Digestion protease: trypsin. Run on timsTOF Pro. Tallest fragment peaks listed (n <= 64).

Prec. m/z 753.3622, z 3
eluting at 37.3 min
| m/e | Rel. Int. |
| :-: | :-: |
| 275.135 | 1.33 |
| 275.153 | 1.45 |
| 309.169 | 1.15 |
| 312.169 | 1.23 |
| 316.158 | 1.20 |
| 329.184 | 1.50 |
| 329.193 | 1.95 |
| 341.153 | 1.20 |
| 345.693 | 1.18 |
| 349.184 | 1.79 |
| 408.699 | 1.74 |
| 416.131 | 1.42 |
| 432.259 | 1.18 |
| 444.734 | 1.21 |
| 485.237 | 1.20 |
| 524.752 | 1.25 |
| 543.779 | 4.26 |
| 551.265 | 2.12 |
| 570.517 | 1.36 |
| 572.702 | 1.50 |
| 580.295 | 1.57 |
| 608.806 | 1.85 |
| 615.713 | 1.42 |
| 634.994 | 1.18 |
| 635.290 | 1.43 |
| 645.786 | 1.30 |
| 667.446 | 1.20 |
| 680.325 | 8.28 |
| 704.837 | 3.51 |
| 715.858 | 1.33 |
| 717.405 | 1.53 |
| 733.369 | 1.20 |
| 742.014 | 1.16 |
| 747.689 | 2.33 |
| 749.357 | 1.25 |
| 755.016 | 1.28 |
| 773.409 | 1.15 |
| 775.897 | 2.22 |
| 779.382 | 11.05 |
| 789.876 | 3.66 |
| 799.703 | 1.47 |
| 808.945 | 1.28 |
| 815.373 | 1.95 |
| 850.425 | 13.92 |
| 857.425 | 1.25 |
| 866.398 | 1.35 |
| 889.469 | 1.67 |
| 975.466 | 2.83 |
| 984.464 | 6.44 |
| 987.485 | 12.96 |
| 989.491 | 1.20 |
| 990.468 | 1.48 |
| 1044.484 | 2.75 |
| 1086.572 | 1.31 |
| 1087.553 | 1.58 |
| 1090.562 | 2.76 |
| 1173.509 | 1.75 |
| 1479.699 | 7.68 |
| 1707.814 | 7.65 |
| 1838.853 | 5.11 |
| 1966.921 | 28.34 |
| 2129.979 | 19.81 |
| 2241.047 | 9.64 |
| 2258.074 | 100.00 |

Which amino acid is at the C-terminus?
Arginine (R).

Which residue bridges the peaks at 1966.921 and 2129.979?
The gap comes to 163.058. The residue that fits is tyrosine (Y), residue mass 163.063.

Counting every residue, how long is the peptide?
Length: 20 residues.

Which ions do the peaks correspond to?
  329.193 y3
  680.325 y6
  779.382 y7
  850.425 y8
  987.485 y9
  543.779 y10^2
  1707.814 y15
  1838.853 y16
  1966.921 y18
  2129.979 y19
  349.184 b3
  551.265 b5
  815.373 b7
  704.837 b12^2
  1479.699 b13
  789.876 b14^2
  312.169 y3-NH3
  275.135 b2-NH3
  635.290 b6-NH3
  747.689 precursor-NH3^3
  2258.074 precursor

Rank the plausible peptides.
KYGAMTYLDEVHAVGMYGPR 99%

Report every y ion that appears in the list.
y3, y6, y7, y8, y9, y10, y15, y16, y18 and y19.

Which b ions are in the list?
b3, b5, b7, b12, b13 and b14.

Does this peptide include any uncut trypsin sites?
1 (after K1).